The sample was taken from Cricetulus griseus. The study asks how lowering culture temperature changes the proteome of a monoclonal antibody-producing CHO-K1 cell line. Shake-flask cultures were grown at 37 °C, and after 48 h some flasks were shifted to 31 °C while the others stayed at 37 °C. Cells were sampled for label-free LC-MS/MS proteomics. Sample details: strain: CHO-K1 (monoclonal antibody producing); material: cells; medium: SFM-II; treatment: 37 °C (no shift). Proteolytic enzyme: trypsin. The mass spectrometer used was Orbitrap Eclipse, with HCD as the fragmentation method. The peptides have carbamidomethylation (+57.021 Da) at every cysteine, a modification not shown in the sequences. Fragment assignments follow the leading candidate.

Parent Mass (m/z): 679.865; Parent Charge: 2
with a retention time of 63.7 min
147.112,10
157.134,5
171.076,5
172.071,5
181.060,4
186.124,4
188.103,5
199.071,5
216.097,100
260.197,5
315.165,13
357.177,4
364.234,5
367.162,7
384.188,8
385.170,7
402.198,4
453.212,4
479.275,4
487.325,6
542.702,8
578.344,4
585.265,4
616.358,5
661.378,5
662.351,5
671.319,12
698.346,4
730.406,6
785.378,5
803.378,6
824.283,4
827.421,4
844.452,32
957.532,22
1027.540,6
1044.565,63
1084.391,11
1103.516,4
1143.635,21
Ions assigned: 147.112 -> y1; 188.103 -> a2; 199.071 -> b2-NH3; 216.097 -> b2; 260.197 -> y2; 315.165 -> b3; 357.177 -> internal-ENL; 384.188 -> b4-H2O; 385.170 -> b4-NH3; 402.198 -> b4; 479.275 -> y8++; 487.325 -> y4; 616.358 -> y5; 730.406 -> y6; 827.421 -> y7-NH3; 844.452 -> y7; 957.532 -> y8; 1027.540 -> y9-NH3; 1044.565 -> y9; 1143.635 -> y10
Leading candidate: TNVSINNENLLK
Est. probability: 0.99
Modifications: none; Elemental formula: C57H99N17O21; Bonds covered: 9 of 11; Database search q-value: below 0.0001